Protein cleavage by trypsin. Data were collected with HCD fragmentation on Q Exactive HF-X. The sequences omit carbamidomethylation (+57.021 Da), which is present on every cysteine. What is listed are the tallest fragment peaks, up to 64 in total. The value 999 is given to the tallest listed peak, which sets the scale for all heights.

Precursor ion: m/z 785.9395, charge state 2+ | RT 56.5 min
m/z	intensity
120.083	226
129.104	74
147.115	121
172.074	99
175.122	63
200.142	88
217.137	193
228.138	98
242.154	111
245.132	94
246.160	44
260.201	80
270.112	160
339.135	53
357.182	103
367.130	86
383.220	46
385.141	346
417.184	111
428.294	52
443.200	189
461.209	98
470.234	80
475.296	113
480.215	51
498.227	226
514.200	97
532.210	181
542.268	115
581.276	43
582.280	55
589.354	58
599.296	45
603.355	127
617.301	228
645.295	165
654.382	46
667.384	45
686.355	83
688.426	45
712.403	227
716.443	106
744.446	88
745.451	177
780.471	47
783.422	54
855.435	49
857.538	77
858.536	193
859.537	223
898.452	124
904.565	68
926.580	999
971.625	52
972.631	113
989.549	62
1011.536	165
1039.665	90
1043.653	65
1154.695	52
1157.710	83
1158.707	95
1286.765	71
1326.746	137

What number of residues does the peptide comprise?
Residues: 15.

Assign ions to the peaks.
147.115  y1
260.201  y2
475.296  y5
603.355  y6
716.443  y7
926.580  y9
1039.665  y10
1154.695  y11
1326.746  y13
712.403  y14++
245.132  b2
417.184  b4
532.210  b5
645.295  b6
855.435  b8
129.104  y1-H2O
514.200  b5-H2O
217.137  a2
617.301  a6
242.154  int IQ
270.112  int PGD
385.141  int PGDD
498.227  int PGDDI
120.083  imm F

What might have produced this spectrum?
FPGDDIPIIQGSALK (high)

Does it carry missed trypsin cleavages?
None present.

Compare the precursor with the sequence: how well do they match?
Against the calculated m/z of 785.9274, the error is +15.4 ppm.

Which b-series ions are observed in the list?
b2, b4, b5, b6 and b8.

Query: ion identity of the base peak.
Peak at m/z 926.580, assigned y9: the last 9 residues (PIIQGSALK), charge 1+.